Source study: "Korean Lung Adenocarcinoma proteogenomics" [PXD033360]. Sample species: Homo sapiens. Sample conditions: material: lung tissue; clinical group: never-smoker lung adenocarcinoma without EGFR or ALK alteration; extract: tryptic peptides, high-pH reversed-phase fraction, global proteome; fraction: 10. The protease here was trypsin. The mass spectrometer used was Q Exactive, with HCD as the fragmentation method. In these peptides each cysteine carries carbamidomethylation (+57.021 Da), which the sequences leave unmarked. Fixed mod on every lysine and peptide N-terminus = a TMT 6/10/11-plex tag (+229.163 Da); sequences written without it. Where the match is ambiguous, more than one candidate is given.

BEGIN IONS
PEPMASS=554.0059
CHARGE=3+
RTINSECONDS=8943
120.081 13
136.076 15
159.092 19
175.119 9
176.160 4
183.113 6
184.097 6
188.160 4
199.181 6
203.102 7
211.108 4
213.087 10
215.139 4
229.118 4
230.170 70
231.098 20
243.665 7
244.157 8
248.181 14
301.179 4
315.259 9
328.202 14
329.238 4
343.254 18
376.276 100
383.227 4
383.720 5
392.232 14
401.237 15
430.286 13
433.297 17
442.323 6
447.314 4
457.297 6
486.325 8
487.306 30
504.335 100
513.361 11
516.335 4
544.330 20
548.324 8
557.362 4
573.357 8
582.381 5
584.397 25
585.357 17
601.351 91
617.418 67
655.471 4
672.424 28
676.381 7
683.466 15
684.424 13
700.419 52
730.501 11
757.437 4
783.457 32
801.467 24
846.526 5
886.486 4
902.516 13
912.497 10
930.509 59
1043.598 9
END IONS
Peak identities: 376.276 y1 +K, 504.335 y2 +Q, 617.418 y3 +L, 730.501 y4 +I, 343.254 b1 +L, 430.286 b2 +S, 544.330 b3 +N, 601.351 b4 +G, 700.419 b5 +V, 801.467 b6 +T, 930.509 b7 +E, 1043.598 b8 +I, 486.325 y2-H2O, 487.306 y2-NH3, 244.157 y2-NH3++, 783.457 b6-H2O, 912.497 b7-H2O, 315.259 a1, 516.335 a3, 573.357 a4, 672.424 a5, 902.516 a7, 203.102 internal TE-CO, 213.087 internal TE-H2O, 231.098 internal TE, 230.170 cleaved tag
Peptide candidates:
1. LSNGVTEILQK [confident, 99%]
Modifications: only the fixed ones
Chemical formula: C68[13C]8H132N16[15N]2O22
Mass error: -0.8 ppm
Bonds covered: 10 of 10
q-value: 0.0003
Taxon: Homo sapiens
Measured neutral mass: 1658.996 Da
Stretches of unproven order: none